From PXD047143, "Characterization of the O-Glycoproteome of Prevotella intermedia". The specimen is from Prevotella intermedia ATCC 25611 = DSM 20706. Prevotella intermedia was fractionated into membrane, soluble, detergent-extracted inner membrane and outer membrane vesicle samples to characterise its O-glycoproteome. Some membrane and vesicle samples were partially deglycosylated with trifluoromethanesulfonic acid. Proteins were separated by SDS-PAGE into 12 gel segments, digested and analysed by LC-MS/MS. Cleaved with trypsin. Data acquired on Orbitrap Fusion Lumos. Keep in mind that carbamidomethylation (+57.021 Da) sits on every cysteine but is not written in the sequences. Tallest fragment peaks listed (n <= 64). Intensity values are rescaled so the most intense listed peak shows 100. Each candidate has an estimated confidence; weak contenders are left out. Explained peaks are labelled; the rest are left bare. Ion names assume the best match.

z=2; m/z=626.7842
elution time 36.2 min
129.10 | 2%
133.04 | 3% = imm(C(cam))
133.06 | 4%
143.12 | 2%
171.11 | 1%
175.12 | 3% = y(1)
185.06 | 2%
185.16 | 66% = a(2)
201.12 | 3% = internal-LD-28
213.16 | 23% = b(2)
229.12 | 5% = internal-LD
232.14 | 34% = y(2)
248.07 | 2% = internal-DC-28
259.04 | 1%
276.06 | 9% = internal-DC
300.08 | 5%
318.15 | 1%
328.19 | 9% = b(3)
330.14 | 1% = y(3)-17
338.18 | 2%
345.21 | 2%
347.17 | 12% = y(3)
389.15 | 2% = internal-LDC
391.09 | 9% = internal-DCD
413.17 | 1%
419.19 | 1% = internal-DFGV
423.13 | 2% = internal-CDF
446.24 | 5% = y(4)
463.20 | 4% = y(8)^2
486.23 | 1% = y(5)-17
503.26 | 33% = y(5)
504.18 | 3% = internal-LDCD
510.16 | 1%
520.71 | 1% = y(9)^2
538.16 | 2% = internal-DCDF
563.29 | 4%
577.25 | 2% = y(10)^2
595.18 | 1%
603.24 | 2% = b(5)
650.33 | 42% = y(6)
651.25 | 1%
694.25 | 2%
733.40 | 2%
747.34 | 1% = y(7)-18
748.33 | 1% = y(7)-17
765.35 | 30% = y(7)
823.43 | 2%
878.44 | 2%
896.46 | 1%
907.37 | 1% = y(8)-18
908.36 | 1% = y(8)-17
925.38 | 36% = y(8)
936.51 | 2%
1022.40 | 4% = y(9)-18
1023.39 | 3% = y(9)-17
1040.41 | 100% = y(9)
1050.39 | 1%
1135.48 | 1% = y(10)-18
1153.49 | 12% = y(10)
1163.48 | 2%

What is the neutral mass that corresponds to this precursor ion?
First m/z − 1.00728, then × 2: 1251.554 Da.

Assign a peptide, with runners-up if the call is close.
VLDCDFGVDGR
Estimated probability: 0.99
Also possible: n/a

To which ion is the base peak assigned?
The peak at m/z 1040.41 is the ion y(9), which here means the last 9 residues (DCDFGVDGR), charge 1+.

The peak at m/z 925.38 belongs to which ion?
At m/z 925.38 the ion is y(8), which denotes the last 8 residues (CDFGVDGR), charge 1+.

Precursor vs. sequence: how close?
The calculated value is m/z 626.7850, and the resulting error is -1.2 ppm.

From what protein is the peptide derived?
Porin (CTM59_01745, A0A2M8TLR1), residues 695 to 705; the same sequence is also encoded elsewhere (other genes: 11).